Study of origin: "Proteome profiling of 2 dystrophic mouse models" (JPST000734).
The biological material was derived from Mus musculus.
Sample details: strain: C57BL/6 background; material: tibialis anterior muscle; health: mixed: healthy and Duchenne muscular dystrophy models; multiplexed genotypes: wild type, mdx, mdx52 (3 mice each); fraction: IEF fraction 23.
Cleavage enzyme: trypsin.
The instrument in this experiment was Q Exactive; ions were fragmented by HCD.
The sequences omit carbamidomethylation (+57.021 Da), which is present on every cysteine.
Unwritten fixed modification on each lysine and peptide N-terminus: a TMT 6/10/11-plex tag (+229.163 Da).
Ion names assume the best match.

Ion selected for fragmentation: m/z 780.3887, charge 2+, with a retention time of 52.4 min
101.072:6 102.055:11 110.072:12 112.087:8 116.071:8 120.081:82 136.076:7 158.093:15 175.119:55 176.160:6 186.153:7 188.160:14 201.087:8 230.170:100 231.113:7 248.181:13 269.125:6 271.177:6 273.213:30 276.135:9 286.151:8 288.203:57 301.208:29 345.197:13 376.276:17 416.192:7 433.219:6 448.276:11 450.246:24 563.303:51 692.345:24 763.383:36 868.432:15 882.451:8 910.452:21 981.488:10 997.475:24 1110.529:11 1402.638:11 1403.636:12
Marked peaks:
mz,ion
175.119,y1
450.246,y3
868.432,y7
997.475,y8
301.208,b1
448.276,b2
563.303,b3
692.345,b4
763.383,b5
910.452,b6
981.488,b7
1110.529,b8
158.093,y1-NH3
286.151,y2-NH3
433.219,y3-NH3
273.213,a1
882.451,a6
201.087,int(EA)
276.135,int(FQ)
101.072,Q immonium
102.055,E immonium
112.087,R-NH3 immonium
120.081,F immonium
230.170,whole tag
Rank 1: AFDEAFAEFQR
Match confidence: 0.99
Mods: only the fixed ones | Molecular formula: C69[13C]4H103N16[15N]O21 | Order not fixed by the main ion series: F9-Q10